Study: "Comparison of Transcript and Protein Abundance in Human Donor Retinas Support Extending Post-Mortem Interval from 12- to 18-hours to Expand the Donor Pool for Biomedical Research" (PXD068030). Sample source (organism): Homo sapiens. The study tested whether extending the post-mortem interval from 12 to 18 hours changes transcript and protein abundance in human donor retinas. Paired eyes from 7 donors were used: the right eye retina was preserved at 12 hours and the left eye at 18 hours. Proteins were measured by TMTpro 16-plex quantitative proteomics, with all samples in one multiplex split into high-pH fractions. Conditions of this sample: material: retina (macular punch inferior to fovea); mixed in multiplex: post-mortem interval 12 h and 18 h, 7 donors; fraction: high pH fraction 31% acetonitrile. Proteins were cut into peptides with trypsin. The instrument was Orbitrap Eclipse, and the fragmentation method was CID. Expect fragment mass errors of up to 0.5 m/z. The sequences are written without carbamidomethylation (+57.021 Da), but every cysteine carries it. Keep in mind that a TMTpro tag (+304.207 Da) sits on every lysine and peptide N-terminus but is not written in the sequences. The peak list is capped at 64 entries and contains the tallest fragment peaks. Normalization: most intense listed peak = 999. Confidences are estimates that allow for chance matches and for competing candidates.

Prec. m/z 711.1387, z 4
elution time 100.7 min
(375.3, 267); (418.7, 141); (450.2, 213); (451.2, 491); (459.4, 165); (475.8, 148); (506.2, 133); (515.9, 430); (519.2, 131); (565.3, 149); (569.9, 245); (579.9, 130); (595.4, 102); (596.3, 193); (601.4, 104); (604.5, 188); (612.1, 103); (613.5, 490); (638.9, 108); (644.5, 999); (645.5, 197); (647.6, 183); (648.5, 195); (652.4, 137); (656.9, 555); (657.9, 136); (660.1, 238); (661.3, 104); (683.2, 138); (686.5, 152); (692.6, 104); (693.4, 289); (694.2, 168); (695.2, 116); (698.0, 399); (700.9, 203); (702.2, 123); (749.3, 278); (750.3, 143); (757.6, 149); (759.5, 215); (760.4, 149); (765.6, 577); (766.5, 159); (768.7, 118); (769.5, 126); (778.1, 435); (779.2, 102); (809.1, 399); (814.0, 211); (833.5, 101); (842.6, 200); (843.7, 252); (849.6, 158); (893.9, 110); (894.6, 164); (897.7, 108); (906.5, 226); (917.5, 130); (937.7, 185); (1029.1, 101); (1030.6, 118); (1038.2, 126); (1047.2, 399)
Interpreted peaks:
- y1, 451.2
- y2, 565.3
- y3, 652.4
- y4, 749.3
- y9^2, 613.5
- y10^2, 656.9
- y12^2, 778.1
- y13^2, 842.6
- y14^2, 906.5
- b4, 759.5
- b6, 917.5
- b7, 1030.6
- b7^2, 515.9
- b9^2, 644.5
- b10^2, 700.9
- b11^2, 765.6
- b12^2, 809.1
- b17^2, 1047.2
- y4 isotope, 750.3
Hits:
1. ELLVSALQELESSTSNSPSNK (prob. 99%)
Calculated monoisotopic mass: 2840.5264 Da
Error: -0.3 ppm
Intensity explained: 48%
Backbone bonds with an ion: 12 of 20
Protein match: Conserved oligomeric Golgi complex subunit 1 (COG1, Q8WTW3)
Position in protein: 443-463
Taxon: Homo sapiens
Measured neutral mass: 2840.526 Da
Stretches of unproven order: E1-V4, S5-A6, S13-S17